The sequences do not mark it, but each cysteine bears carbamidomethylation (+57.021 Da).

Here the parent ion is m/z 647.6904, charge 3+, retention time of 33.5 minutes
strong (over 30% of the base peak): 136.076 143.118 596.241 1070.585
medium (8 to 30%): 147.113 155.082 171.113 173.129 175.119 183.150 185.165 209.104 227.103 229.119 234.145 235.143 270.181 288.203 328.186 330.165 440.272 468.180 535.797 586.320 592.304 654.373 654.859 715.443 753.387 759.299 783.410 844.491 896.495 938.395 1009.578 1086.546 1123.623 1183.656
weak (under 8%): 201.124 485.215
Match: GIVYSLGQNLIEVDHKR [99%]
PTMs: none; Formula: C86H141N25O26; Mass error: +0.7 ppm; Backbone bonds with an ion: 10 of 16; Source protein: Sulfide:quinone oxidoreductase, mitochondrial (EmuJ_001157900, A0A068YGQ7); Position in protein: 282-298; Taxon: Echinococcus multilocularis; Observed mass: 1940.049 Da
Assigned peaks: 136.076 imm(Y), 143.118 a2, 783.410 y6, 896.495 y7, 171.113 b2, 440.272 y3, 175.119 y1, 229.119 internal-EV, 654.373 y5, 1123.623 y9, 654.859 y11^2+, 173.129 internal-SL-CO, 1009.578 y8, 270.181 b3, 201.124 internal-SL

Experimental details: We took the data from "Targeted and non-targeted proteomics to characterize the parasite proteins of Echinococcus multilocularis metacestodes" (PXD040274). The analysed material came from Echinococcus multilocularis. Sample conditions: material: metacestode vesicle tissue; method: nanoLC C18, Q Exactive, data-dependent label-free. Proteins were cut into peptides with trypsin. Acquired with HCD fragmentation.